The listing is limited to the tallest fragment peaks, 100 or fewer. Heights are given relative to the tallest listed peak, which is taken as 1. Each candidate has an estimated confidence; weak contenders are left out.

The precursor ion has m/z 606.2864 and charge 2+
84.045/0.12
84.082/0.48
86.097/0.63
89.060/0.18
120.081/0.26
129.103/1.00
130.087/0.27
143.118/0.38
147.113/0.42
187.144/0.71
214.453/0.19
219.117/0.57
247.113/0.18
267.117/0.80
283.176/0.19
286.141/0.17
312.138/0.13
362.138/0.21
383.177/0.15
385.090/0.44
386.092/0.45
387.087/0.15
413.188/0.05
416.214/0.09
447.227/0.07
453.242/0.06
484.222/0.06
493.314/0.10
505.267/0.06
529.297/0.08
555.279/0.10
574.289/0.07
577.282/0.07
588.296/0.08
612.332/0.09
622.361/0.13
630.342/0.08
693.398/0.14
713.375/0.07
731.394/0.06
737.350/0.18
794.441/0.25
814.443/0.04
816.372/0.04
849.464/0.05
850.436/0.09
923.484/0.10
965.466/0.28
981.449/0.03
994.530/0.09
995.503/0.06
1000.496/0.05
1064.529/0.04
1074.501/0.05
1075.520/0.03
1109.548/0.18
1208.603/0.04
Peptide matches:
1) M(+15.99)VDIMTAEASK [high, 99%]
Modified residues: oxidation on M1; Molecular formula: C49H86N12O19S2; Precursor mass error: +0.7 ppm; Bond coverage: 6 of 10; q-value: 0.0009; Residues the ladder does not order: M5-T6, A7-S10
Fragment ions:
* 84.05 = imm E-H2O
* 84.08 = imm K-NH3
* 86.10 = imm L/I
* 129.10 = y1-H2O
* 130.09 = y1-NH3
* 147.11 = y1
* 219.12 = a2
* 247.11 = b2
* 362.14 = b3
* 416.21 = y4-H2O
* 505.27 = y5
* 574.29 = parent-CH4SO^2+
* 588.30 = y6-H2O
* 737.35 = y7
* 850.44 = y8
* 965.47 = y9
* 1064.53 = y10

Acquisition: Sample from Plasmodium falciparum 3D7. Experimental condition: strain: 3D7. Digestion enzyme: trypsin. Acquisition details: instrument Q Exactive HF-X, fragmentation HCD.